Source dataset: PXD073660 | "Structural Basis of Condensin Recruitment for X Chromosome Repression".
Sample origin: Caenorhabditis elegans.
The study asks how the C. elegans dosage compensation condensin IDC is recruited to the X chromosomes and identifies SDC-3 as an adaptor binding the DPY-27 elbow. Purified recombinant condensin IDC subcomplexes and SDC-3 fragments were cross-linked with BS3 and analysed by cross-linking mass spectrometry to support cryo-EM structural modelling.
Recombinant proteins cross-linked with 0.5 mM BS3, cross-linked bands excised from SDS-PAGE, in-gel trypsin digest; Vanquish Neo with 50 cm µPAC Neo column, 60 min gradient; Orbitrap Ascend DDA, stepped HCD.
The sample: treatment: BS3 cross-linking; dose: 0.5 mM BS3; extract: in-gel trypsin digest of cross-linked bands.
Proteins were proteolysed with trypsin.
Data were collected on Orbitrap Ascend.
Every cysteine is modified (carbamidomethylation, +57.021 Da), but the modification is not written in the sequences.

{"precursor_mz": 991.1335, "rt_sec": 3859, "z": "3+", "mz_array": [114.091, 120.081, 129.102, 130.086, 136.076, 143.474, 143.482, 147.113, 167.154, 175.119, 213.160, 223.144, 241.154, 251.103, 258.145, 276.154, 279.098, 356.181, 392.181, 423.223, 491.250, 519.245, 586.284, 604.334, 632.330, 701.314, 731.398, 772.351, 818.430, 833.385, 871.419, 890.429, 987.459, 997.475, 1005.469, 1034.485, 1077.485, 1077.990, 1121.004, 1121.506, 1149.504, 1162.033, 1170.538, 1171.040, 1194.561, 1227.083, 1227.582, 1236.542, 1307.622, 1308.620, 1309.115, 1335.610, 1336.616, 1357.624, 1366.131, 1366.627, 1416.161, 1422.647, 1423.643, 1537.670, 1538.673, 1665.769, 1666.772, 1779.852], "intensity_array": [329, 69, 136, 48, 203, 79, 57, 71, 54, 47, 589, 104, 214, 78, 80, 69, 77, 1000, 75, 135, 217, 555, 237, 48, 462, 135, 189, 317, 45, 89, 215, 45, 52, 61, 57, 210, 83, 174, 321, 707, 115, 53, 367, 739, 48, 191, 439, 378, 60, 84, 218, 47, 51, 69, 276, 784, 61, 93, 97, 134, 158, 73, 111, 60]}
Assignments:
| m/z | ion |
|---|---|
| 147.113 | y1 |
| 276.154 | y2 |
| 423.223 | y3 |
| 586.284 | y4 |
| 701.314 | y5 |
| 772.351 | y6 |
| 871.419 | y7 |
| 1034.485 | y8 |
| 1149.504 | y9 |
| 1236.542 | y10 |
| 1335.610 | y11 |
| 1422.647 | y12 |
| 1537.670 | y13 |
| 1665.769 | y14 |
| 833.385 | y14++ |
| 997.475 | y18++ |
| 1077.485 | y19++ |
| 1121.004 | y20++ |
| 1170.538 | y21++ |
| 1227.083 | y22++ |
| 1308.620 | y23++ |
| 1366.131 | y24++ |
| 241.154 | b2 |
| 356.181 | b3 |
| 519.245 | b4 |
| 632.330 | b5 |
| 731.398 | b6 |
| 818.430 | b7 |
| 129.102 | y1-H2O |
| 130.086 | y1-NH3 |
| 258.145 | y2-H2O |
| 1162.033 | y21-NH3++ |
| 1357.624 | y24-NH3++ |
| 223.144 | b2-H2O |
| 114.091 | a1 |
| 213.160 | a2 |
| 491.250 | a4 |
| 604.334 | a5 |
| 251.103 | DY-CO internal |
| 279.098 | DY internal |
| 392.181 | DYL internal |
| 120.081 | Imm-F |
| 136.076 | Imm-Y |
| 1077.990 | y19++ iso1 |
| 1121.506 | y20++ iso1 |
| 1171.040 | y21++ iso1 |
| 1227.582 | y22++ iso1 |
| 1309.115 | y23++ iso1 |
| 1336.616 | y11 iso1 |
| 1366.627 | y24++ iso1 |
| 1423.643 | y12 iso1 |
| 1538.673 | y13 iso1 |
| 1666.772 | y14 iso1 |
First choice: (+42.01)-VVDYLVSCSGALKDSVSDYVADYFEK
Confidence: 0.90
PTMs: acetylation on the N-terminus; Theoretical neutral mass: 2970.3845 Da; Error: -2.0 ppm; Intensity explained: 95%; Bond coverage: 21 of 25; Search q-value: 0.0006; Species: Caenorhabditis elegans; Order not shown by the fragments: V1-V2, S9-L12